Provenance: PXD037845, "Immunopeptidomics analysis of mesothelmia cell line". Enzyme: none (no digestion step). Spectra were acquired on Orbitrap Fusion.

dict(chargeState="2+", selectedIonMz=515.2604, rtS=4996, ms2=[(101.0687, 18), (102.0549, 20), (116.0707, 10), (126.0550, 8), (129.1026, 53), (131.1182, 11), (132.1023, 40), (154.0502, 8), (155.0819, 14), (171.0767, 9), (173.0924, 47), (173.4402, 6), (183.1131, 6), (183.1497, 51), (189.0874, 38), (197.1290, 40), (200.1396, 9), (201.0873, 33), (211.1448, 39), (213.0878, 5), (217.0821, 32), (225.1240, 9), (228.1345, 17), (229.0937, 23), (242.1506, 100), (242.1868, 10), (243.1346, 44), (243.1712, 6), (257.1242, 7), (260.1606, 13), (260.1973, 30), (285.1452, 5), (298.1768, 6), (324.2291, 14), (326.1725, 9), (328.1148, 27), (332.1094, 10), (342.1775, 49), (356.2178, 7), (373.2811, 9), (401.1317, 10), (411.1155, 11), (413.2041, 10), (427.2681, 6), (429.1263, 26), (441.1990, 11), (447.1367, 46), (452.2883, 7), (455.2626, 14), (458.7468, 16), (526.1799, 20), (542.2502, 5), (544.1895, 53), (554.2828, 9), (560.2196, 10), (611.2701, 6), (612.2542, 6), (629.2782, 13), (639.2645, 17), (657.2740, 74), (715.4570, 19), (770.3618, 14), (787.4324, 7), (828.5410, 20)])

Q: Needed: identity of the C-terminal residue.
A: L/I = leucine or isoleucine.

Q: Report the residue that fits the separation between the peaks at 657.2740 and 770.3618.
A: Gap of 113.0878 observed, consistent with residue mass 113.0841 for leucine or isoleucine (L/I).

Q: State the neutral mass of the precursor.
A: (m/z − 1.00728) × 2 = 1028.506 Da.

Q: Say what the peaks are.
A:
* 132.1023 = y1 +I
* 260.1606 = y2 +Q
* 217.0821 = b2 +SE
* 332.1094 = b3 +D
* 447.1367 = b4 +D
* 544.1895 = b5 +P
* 657.2740 = b6 +I
* 770.3618 = b7 +L
* 242.1506 = y2-H2O
* 243.1346 = y2-NH3
* 356.2178 = y3-NH3
* 429.1263 = b4-H2O
* 526.1799 = b5-H2O
* 639.2645 = b6-H2O
* 189.0874 = a2
* 629.2782 = a6
* 324.2291 = int PIL
* 326.1725 = int DPI
* 328.1148 = int DDP
* 441.1990 = int DDPI
* 452.2883 = int PILQ
* 102.0549 = imm E

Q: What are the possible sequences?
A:
1. SEDDPILQI (confidence 98%)

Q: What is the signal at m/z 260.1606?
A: The ion at m/z 260.1606 is y2, corresponding to the last 2 residues (QI), charge 1+.

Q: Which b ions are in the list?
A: b2, b3, b4, b5, b6 and b7.

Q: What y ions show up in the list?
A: y1 and y2.